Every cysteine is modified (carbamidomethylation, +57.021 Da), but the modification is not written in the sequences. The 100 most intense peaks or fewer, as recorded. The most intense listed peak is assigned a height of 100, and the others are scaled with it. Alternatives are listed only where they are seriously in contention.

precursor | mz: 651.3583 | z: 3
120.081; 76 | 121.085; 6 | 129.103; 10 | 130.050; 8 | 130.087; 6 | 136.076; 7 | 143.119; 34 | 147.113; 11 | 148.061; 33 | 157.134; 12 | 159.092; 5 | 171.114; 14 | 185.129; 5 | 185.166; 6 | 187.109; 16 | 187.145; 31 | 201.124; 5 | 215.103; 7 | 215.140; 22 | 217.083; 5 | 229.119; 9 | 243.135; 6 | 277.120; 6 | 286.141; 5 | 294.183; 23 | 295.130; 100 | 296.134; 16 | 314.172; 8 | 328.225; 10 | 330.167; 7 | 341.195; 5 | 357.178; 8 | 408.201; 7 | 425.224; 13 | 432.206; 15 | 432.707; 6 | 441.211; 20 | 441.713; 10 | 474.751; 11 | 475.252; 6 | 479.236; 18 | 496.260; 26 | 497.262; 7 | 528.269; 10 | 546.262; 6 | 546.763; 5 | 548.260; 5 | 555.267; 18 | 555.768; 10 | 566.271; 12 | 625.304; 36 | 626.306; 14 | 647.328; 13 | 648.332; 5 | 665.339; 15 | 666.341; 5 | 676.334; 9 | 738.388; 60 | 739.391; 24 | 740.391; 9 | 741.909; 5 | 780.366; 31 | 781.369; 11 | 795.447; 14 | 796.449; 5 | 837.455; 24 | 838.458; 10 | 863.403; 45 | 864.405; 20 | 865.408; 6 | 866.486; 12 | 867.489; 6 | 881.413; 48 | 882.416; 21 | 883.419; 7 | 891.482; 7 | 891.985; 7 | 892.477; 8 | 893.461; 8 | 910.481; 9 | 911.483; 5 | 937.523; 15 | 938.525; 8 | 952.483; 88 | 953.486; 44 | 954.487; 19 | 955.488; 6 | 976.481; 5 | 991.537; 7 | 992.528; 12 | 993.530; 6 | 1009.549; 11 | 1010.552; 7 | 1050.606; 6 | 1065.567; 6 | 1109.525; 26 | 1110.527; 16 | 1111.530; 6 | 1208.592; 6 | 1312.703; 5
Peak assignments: 120.081 [F immonium] | 187.109 [y2-NH3] | 937.523 [y10] | 795.447 [y8] | 157.134 [a2] | 866.486 [y9] | 147.113 [y1] | 129.103 [y1-H2O] | 938.525 [y10 13C] | 867.489 [y9 13C] | 130.087 [y1-NH3] | 1050.606 [y11] | 121.085 [F immonium 13C] | 185.129 [b2] | 341.195 [y3] | 1312.703 [y13] | 796.449 [y8 13C]
Best match: AIADLGVDFLAAGIGNIHGK
Certainty: 0.90
Modifications: none | Chemical formula: C88H142N24O26 | Monoisotopic mass: 1951.0527 Da | Mass error: +0.2 ppm | Matched intensity: 14% | Cleavages seen: 8 of 19 | Neutral mass: 1951.053 Da

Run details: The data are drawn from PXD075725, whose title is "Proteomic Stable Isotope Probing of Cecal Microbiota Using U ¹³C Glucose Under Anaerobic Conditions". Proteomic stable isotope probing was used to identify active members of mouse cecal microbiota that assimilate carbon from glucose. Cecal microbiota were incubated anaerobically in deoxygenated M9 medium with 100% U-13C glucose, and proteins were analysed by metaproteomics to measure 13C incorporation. Proteolysis was carried out with trypsin. Setup: Orbitrap Fusion Lumos, HCD.